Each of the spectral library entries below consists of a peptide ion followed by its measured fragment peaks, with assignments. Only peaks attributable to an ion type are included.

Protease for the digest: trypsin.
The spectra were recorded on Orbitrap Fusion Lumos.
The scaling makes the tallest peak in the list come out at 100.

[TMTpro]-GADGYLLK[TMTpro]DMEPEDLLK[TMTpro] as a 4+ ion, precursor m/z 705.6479
136.075 10 Y immonium
199.107 4 internal-EP-28
227.102 7 internal-EP
305.213 8 cleaved tag
342.128 34 internal-PED
451.319 100 y1
455.212 10 internal-PEDL
509.809 10 y6^2
546.392 5 y2-18
548.298 8 b3
564.403 65 y2
605.321 26 b4
661.421 17 internal-LK[TMTpro]D
677.487 18 y3
713.930 25 b8^2
740.387 7 a5
768.384 55 b5
771.444 42 b9^2
774.503 6 y4-18
792.515 14 y4
808.413 9 internal-K[TMTpro]DME
836.962 15 b10^2
881.467 27 b6
901.485 49 b11^2
970.053 3 y11^2
994.558 4 b7
1018.607 21 y6
1072.044 11 b14^2
Posterior probability: 0.99

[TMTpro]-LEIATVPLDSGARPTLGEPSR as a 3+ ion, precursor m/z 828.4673
175.118 26 y1
305.214 10 cleaved tag
326.170 9 internal-PLD
342.176 17 y3-17
359.202 80 y3
390.302 14 a1
418.298 35 b1
547.340 42 b2
614.323 100 y12^2
660.423 25 b3
731.460 27 b4
776.902 11 y15^2
832.508 26 b5
856.449 32 y8
912.480 11 y18^2
931.575 19 b6
969.023 5 y19^2
1210.624 10 y12-17
1211.620 14 y12-17 isotope
1227.641 17 y12
1228.644 22 y12 isotope
1256.737 9 b9
1257.740 10 b9 isotope
1325.640 7 y13-17
1326.644 7 y13-17 isotope
1535.776 19 y15-17
1552.805 7 y15
1553.808 11 y15 isotope
Posterior probability: 0.99